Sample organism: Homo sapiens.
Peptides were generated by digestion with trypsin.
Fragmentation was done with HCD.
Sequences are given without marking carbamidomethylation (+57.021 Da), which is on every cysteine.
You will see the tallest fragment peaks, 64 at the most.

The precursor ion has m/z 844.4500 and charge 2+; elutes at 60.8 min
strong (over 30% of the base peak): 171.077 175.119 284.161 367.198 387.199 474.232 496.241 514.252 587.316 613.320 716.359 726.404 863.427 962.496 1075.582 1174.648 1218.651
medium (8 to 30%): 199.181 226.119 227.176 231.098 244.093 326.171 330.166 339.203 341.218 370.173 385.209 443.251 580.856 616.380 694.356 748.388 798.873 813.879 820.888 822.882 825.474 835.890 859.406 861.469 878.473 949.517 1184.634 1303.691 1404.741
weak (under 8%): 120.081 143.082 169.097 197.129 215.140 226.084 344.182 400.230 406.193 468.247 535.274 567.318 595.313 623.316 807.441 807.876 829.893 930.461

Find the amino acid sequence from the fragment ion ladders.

A neutral mass of 1686.885 Da follows from the precursor at m/z 844.4500 with charge 2+.

Starting from water plus a proton (19.018), the y series reads from the C-terminus:
y1 175.119: +156.101 = R
y3 387.199: +212.080 = a gap, perhaps D + P
y4 474.232: +87.033 = S
y5 587.316: +113.084 = L/I
y6 716.359: +129.043 = E
y7 863.427: +147.068 = F
y8 962.496: +99.069 = V
y9 1075.582: +113.086 = L/I
y10 1174.648: +99.066 = V
y11 1303.691: +129.043 = E
y12 1404.741: +101.050 = T
From the end of the y ladder to the whole peptide (MH+): 283.15 = a gap, perhaps P + W

b-ion ladder, read starting at the N-terminus, from a single proton (1.007):
b1 171.077: +170.070 = Q with the terminal +42.01
b2 284.161: +113.084 = L/I
b3 385.209: +101.048 = T
b4 514.252: +129.043 = E
b5 613.320: +99.068 = V
b6 726.404: +113.084 = L/I
b7 825.474: +99.070 = V

Result: (ac)-QLTEVLVFELS(212.080 Da)R, incomplete where a mass is shown. L = Leu or Ile.

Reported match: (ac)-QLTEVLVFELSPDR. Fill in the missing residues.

212.080 = PD (calculated 212.080)
The peptide's calculated mass is 1686.883 Da.

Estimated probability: 0.99
Interpreted peaks: immonium F at 120.08, a1 at 143.08, b1 at 171.08, y1 at 175.12, internal-LT-H2O at 197.13, internal-LT at 215.14, internal-TE at 231.10, b2 at 284.16, internal-LTE-H2O at 326.17, internal-TEV at 330.17, internal-LTE at 344.18, b3-H2O at 367.20, y3-NH3 at 370.17, b3 at 385.21, y3 at 387.20, internal-LTEV at 443.25, y4 at 474.23, b4-H2O at 496.24, b4 at 514.25, y5 at 587.32, b5-H2O at 595.31, b5 at 613.32, y12-NH3 2+ at 694.36, y6 at 716.36, b6 at 726.40, b7 at 825.47, y7 at 863.43, y8 at 962.50, y9 at 1075.58, y10 at 1174.65, y11 at 1303.69, y12 at 1404.74